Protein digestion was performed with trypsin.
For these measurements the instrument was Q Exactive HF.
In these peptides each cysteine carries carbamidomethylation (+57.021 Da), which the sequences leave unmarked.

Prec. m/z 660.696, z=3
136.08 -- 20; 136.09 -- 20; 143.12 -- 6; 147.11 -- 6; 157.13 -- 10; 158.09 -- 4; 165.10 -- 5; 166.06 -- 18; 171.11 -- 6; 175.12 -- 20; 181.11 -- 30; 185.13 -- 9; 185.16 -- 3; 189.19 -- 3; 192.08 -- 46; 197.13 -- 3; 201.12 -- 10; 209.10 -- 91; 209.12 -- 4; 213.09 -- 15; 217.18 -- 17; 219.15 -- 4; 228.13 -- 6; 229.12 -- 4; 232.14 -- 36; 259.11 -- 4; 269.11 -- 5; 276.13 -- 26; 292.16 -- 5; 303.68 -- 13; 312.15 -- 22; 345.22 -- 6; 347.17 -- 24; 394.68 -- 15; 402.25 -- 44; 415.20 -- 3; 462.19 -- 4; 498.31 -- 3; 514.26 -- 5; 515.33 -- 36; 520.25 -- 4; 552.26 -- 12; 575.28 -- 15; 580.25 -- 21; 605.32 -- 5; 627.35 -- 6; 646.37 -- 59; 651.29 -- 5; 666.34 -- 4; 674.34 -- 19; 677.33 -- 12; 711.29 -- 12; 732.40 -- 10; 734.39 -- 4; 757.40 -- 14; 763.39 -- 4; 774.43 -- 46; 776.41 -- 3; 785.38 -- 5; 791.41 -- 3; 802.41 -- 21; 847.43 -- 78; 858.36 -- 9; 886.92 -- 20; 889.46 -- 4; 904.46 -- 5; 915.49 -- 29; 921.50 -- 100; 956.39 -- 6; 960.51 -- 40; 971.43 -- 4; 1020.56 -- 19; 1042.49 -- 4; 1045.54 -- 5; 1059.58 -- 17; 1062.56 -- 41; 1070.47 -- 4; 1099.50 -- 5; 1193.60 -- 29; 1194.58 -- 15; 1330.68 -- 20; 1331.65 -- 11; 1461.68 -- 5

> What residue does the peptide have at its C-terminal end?
Arginine, symbol R.

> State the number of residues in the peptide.
19 residues long.

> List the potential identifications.
- VAYKGAAADIVFQMLGGIR | very strong, 99%

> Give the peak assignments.
136.08 imm Y, 143.12 a2, 158.09 y1-17, 171.11 b2, 175.12 y1, 228.13 int(LGG), 345.22 y3, 402.25 y4, 498.31 y5-17, 515.33 y5, 646.37 y6, 732.40 b8, 757.40 y7-17, 774.43 y7, 847.43 b9, 904.46 y8-17, 921.50 y8, 960.51 b10, 1020.56 y9, 1059.58 b11
Another precursor seems to contribute: AHPDVMHMFLQVLDDGR [z=3] - 209.10 b2, 232.14 y2, 347.17 y3, 462.19 y4, 520.25 b5, 575.28 y5, 651.29 b6, 674.34 y6, 802.41 y7, 915.49 y8, 1062.56 y9, 1193.60 y10